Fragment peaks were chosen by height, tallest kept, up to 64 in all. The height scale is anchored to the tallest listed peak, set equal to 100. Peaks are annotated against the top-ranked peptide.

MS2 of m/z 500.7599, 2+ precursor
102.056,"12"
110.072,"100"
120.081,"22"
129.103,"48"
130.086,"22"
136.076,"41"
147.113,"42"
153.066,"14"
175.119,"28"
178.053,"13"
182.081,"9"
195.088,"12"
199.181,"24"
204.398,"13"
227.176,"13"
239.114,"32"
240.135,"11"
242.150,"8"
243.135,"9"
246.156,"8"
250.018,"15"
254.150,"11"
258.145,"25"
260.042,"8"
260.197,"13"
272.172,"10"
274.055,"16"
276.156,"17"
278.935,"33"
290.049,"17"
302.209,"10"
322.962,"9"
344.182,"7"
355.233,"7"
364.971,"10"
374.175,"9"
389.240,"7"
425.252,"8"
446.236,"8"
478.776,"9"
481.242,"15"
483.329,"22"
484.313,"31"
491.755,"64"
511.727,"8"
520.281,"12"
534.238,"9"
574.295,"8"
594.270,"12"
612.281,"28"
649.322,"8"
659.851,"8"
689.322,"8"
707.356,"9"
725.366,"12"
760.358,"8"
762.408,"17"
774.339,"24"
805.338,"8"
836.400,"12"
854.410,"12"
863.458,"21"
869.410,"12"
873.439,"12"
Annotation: 147.113 y1 +K; 276.156 y2 +E; 389.240 y3 +I; 520.281 y4 +M; 649.322 y5 +E; 762.408 y6 +I; 863.458 y7 +T; 239.114 b2 +HT; 481.242 b4 +IE; 612.281 b5 +M; 725.366 b6 +I; 854.410 b7 +E; 129.103 y1-H2O; 130.086 y1-NH3; 258.145 y2-H2O; 594.270 b5-H2O; 707.356 b6-H2O; 836.400 b7-H2O; 491.755 precursor-H2O++; 243.135 int. IE; 344.182 int. TIE; 374.175 int. IEM; 102.056 immonium E; 110.072 immonium H
Peptide call: HTIEMIEK (very strong, 99%)
Modifications: none
Calculated monoisotopic mass: 999.5059 Da
Bonds covered: 7 of 7
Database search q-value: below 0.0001
Source protein: PHD finger protein 3 (PHF3, Q92576)
Protein's organism: Homo sapiens
Residues the ladder does not order: none

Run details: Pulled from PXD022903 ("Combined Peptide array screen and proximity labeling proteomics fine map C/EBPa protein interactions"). The biological material was derived from Homo sapiens. Experimental condition: strain: NB4; material: cells; extract: neutravidin pulldown of biotinylated proteins; method: BioID, label-free DDA, Q Exactive HF-X. Proteins were digested with trypsin. How were the ions fragmented? By HCD.